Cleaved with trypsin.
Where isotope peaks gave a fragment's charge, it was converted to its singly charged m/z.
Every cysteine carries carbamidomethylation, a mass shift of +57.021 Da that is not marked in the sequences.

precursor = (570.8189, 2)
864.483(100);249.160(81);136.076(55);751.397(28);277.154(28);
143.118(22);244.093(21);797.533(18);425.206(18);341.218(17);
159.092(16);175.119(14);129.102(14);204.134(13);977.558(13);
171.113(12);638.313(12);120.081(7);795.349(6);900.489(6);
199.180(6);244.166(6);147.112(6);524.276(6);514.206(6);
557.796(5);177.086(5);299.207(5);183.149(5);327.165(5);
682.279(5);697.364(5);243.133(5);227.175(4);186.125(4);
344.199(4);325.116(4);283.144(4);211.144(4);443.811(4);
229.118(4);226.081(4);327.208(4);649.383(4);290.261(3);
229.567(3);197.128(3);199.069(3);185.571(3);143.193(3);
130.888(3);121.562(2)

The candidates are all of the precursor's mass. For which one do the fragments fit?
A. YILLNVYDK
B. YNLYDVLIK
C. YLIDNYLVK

Final answer: A, YILLNVYDK. Matches among the b and y ions: 8 for A, 2 for B and 5 for C.

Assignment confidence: 99%
Peak identities: y1-H2O+ 129.102, Y immonium 136.076, y1+ 147.112, internal-IL-CO 199.180, internal-IL 227.175, a2+ 249.160, b2+ 277.154, internal-LLN 341.218, y3+ 425.206, y4+ 524.276, y5+ 638.313, y6+ 751.397, y7+ 864.483, y8+ 977.558